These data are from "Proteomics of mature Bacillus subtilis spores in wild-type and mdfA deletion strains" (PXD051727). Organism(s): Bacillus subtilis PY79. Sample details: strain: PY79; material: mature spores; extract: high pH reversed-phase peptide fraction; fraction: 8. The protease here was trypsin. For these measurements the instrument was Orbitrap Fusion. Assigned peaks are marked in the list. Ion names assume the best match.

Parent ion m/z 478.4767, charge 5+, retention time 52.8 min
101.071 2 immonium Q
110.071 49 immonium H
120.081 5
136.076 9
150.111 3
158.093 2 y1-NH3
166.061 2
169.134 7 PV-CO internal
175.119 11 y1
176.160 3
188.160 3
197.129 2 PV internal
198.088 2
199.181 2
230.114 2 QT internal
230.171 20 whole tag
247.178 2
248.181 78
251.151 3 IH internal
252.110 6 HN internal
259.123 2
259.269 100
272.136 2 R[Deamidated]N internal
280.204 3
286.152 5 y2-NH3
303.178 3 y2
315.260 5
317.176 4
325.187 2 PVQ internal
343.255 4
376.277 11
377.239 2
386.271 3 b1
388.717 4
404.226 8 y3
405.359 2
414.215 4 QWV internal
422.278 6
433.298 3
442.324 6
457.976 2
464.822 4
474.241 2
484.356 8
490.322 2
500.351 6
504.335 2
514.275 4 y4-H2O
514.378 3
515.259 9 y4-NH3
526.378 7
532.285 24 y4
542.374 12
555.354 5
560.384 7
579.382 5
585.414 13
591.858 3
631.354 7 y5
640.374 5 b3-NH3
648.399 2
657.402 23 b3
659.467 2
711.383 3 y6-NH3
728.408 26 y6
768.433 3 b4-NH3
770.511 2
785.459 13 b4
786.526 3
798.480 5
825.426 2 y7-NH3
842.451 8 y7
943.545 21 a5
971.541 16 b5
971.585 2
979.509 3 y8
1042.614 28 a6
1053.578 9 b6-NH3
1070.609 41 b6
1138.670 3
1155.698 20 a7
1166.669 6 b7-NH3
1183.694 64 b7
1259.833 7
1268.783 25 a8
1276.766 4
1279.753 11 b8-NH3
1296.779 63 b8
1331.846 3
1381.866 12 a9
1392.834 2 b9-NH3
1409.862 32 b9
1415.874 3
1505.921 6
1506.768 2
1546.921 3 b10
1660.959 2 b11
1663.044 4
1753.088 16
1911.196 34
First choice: [TMT6plex]-RR[Deamidated]NQWVIIIHNPVQTQR (prob. 0.50); alternatively [TMT6plex]-R[Deamidated]RNQWVIIIHNPVQTQR (prob. 0.25); alternatively [TMT6plex]-RRN[Deamidated]QWVIIIHNPVQTQR (prob. 0.20)
The site of the modification is ambiguous.
Measured neutral mass: 2387.347 Da